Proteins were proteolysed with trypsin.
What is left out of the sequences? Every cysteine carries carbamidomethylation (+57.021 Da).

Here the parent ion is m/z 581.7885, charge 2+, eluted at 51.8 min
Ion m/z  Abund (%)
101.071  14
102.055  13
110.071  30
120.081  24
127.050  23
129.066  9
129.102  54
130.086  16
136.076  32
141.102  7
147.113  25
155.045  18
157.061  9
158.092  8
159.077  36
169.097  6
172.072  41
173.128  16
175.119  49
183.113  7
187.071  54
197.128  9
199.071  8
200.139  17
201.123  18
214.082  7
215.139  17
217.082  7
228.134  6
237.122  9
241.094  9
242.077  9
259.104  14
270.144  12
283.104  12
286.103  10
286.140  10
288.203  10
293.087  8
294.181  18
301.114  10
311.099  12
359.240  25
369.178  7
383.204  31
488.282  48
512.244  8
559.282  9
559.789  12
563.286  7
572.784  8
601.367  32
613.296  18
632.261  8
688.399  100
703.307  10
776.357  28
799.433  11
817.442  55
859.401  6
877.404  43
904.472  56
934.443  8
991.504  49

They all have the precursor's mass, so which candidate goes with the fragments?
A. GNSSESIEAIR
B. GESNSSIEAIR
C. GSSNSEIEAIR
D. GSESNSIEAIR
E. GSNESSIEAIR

Answer A: GNSSESIEAIR. Matched b and y fragment ions: 11 for A, 7 for B, 6 for C, 6 for D and 8 for E.

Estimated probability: 99%
Assignments: 688.399 -> y6, 904.472 -> y8, 817.442 -> y7, 175.119 -> y1, 991.504 -> y9, 488.282 -> y4, 172.072 -> b2, 601.367 -> y5, 359.240 -> y3, 155.045 -> b2-NH3, 201.123 -> internal SI, 173.128 -> internal SI-CO, 259.104 -> b3, 102.055 -> immonium E, 799.433 -> y7-H2O, 288.203 -> y2, 241.094 -> b3-H2O, 242.077 -> b3-NH3, 158.092 -> y1-NH3, 199.071 -> internal SE-H2O, 572.784 -> precursor-H2O++, 183.113 -> internal SI-H2O, 217.082 -> internal SE